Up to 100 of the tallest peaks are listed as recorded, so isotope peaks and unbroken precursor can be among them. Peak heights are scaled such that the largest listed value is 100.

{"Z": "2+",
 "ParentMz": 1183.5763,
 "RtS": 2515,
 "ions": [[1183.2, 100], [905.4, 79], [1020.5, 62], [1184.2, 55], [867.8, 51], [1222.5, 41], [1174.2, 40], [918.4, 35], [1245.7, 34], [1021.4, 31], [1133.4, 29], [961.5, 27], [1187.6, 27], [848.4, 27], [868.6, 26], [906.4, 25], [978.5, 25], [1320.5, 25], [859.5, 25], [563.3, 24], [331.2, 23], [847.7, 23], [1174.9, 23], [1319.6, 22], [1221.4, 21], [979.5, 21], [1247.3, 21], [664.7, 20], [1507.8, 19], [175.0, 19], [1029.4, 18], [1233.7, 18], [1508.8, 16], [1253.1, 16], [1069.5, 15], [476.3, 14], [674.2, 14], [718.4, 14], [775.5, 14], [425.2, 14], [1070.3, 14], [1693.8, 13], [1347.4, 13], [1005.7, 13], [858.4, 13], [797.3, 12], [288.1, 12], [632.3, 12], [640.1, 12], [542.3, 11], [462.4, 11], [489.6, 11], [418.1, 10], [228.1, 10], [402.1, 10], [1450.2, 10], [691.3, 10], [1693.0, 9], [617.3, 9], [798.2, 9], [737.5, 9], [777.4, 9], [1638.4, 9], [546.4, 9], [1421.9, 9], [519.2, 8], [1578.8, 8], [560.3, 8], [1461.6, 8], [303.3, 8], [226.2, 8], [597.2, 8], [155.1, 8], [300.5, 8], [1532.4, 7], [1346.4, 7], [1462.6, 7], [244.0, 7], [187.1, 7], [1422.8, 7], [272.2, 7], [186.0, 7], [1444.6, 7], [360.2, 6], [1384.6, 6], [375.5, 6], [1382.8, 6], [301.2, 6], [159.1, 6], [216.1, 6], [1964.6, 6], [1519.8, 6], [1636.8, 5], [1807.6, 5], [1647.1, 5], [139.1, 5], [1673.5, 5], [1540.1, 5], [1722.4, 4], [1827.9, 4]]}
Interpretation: AGVSSGTNGGASTSVLDGPSTSSTIR
Reliability: 99%
Chemical formula: C94H160N30O41
Error: +1.0 ppm
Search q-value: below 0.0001
Neutral mass: 2365.138 Da
Order not shown by the fragments: A1-V3, G6-T7, S12-T13, S14-V15, P19-T21, S23-T24
Peak identities: 175.0 y1; 288.1 y2; 476.3 y4; 563.3 y5; 848.4 y8; 905.4 y9; 1020.5 y10; 1133.4 y11; 1319.6 y13; 1507.8 y15; 1578.8 y16; 228.1 b3; 402.1 b5; 560.3 b7; 674.2 b8; 859.5 b11; 1461.6 b17; 542.3 b7-H2O; 1029.4 b13-H2O; 1444.6 b17-NH3; 918.4 a12; 1174.2 precursor-H2O²⁺; 906.4 y9 M+1; 1021.4 y10 M+1; 1462.6 b17 M+1; 1508.8 y15 M+1

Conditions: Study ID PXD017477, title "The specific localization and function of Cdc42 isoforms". In terms of species, the sample is from Homo sapiens. Experimental condition: strain: HEK; material: cell lysate; extract: GFP-Trap immunoprecipitation, on-bead trypsin/LysC digest; time: 2 days after transfection. Digestion protease: trypsin. Spectra from Orbitrap Fusion, fragmentation method HCD. Fragment m/z values are accurate only to about 0.5.